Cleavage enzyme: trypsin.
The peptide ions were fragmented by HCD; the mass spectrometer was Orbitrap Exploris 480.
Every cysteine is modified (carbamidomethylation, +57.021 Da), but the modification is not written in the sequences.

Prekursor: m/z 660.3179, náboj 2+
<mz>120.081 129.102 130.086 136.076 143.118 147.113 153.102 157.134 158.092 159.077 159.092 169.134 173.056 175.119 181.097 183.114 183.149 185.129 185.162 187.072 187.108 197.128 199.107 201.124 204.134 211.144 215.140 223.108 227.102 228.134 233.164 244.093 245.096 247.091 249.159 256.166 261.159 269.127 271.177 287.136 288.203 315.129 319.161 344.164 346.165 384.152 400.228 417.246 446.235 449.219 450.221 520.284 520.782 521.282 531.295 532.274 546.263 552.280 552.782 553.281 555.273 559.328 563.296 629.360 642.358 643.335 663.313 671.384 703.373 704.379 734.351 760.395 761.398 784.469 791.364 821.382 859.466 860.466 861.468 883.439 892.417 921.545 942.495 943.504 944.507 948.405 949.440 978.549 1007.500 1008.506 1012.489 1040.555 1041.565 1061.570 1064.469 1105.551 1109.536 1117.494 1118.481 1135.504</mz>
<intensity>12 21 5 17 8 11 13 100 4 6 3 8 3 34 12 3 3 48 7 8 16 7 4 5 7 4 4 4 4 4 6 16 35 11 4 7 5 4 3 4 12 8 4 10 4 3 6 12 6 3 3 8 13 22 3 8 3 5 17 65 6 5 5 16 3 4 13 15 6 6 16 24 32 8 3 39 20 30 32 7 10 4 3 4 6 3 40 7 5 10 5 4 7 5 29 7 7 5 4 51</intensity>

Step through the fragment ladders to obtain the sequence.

The precursor at m/z 660.3179, charge 2+, has a neutral mass of 1318.621 Da.

Beginning at water plus a proton (19.018), read the y ions from the C-terminus:
y1 175.119: +156.101 = R
y2 288.203: +113.084 = L/I
y3 417.246: +129.043 = E
y4 532.274: +115.028 = D
y5 663.313: +131.039 = M
y6 734.351: +71.038 = A
y7 821.382: +87.031 = S
y8 892.417: +71.035 = A
y9 949.440: +57.023 = G
y10 1064.469: +115.029 = a mass that would fit D
y11 1135.504: +71.035 = A
From the final y ion to the full peptide (MH+): 184.12 = maybe A + L/I; order not shown

b ions in order from the N-terminus, measured from a proton (1.007):
b2 185.129: +184.122 = maybe A + L/I; order not shown
b3 256.166: +71.037 = A

Reading, N- to C-terminus: [gap 184.122]A[gap 115.029]GASAMDELR (unresolved stretches are given as masses). Mass does not tell L from I, so L stands for either.

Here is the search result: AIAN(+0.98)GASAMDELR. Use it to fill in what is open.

184.122: AI, 184.121 by calculation
115.029: N(+0.98), 115.027 by calculation
The peptide's calculated mass is 1318.619 Da.

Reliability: 99%
Ions assigned:
157.134 → a2
1135.504 → y11
185.129 → b2
949.440 → y9
821.382 → y7
175.119 → y1
1064.469 → y10
734.351 → y6
244.093 → internal AN(+0.98)G
663.313 → y5
417.246 → y3
288.203 → y2
892.417 → y8
315.129 → internal AN(+0.98)GA
532.274 → y4
256.166 → b3
1117.494 → y11-H2O
158.092 → y1-NH3
1118.481 → y11-NH3
287.136 → internal GASA
271.177 → y2-NH3